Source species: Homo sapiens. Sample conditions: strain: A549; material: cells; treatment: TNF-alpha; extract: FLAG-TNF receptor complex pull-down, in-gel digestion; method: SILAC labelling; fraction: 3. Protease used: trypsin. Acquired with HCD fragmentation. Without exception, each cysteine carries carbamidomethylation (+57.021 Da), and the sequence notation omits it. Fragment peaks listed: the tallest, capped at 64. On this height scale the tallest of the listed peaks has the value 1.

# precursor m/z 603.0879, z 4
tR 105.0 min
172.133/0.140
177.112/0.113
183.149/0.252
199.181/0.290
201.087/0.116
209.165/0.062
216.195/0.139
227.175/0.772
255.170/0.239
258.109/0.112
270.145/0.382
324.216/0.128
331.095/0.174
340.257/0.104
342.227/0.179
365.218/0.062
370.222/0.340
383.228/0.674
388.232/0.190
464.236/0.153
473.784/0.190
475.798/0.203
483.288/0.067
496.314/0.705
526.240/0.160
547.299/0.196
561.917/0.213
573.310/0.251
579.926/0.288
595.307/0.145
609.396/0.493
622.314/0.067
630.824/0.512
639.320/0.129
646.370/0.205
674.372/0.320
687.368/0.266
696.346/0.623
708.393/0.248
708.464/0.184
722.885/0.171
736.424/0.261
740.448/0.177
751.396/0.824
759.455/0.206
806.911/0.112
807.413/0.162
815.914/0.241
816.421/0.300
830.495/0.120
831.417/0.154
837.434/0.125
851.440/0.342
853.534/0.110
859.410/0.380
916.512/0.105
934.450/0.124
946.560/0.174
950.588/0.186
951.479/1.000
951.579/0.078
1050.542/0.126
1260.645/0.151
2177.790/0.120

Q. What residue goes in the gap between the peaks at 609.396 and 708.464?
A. It works out to 99.068, which fits valine (V) (residue mass 99.068).

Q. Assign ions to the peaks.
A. [(464.236, "y4"), (674.372, "y6 +PI"), (916.512, "y8 +NK"), (573.310, "y10^2 +TQ"), (1260.645, "y11 +D"), (630.824, "y11^2"), (687.368, "y12^2 +I"), (722.885, "y13^2 +A"), (751.396, "y14^2 +G"), (815.914, "y15^2 +E"), (851.440, "y16^2 +A"), (270.145, "b2 +(ac)-LN"), (383.228, "b3 +I"), (496.314, "b4 +I"), (609.396, "b5 +I"), (708.464, "b6 +V"), (622.314, "y11-NH3^2"), (806.911, "y15-H2O^2"), (807.413, "y15-NH3^2"), (365.218, "b3-H2O"), (258.109, "int(AEG)"), (340.257, "int(III)"), (816.421, "y15^2 iso1")]

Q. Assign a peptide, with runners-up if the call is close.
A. (ac)-LNIIIVAEGAIDTQNKPITSEK
Probability correct: 0.99

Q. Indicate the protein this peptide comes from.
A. ATP-dependent 6-phosphofructokinase, platelet type (PFKP, Q01813), residues 266 to 287.

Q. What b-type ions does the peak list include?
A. b2, b3, b4, b5 and b6.